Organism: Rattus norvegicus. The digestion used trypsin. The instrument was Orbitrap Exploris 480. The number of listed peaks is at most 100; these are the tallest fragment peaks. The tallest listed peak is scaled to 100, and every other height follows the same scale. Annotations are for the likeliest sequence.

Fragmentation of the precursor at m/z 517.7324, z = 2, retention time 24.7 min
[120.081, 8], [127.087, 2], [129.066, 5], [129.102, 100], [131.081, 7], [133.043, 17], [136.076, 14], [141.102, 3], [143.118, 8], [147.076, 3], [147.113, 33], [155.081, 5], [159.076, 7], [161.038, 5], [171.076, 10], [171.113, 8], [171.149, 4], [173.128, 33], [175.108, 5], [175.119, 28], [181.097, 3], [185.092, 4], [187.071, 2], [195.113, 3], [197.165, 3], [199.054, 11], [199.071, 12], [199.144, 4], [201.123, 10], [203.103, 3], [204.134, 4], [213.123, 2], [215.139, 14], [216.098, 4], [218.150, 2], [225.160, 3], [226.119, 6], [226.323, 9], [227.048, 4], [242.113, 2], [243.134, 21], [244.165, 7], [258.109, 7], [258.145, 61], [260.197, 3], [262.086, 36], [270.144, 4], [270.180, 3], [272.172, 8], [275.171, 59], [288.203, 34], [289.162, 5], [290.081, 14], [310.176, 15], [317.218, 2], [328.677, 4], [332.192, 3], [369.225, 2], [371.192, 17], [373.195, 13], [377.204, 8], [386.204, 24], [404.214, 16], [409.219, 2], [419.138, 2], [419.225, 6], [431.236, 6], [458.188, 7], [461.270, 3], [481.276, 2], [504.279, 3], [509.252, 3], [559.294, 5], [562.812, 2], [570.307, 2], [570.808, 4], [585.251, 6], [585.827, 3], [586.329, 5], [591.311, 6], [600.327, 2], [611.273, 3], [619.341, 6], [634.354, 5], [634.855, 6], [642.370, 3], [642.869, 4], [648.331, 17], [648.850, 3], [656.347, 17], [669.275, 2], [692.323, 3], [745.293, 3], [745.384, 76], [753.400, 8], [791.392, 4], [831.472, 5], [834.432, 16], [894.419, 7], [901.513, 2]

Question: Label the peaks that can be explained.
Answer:
y1: 175.119
y2: 288.203
y4: 504.279
y5: 591.311
y6: 648.331
y7: 745.384
y7(2+): 373.195
b2: 290.081
y3-NH3: 386.204
a1: 133.043
a2: 262.086
internal-PGS: 242.113
internal-PGSTD: 458.188

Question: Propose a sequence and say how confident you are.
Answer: C[Carbamidomethyl]EPGSTDLR
Confidence: confident

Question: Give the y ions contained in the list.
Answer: y1, y2, y4, y5, y6 and y7.

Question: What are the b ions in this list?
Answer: b2.

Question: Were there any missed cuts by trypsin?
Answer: Zero.

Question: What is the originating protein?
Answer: SH3-containing GRB2-like protein 3-interacting protein 1 (Sgip1, P0DJJ3), residues 695 to 703 (not unique: other genes encoding it, 1).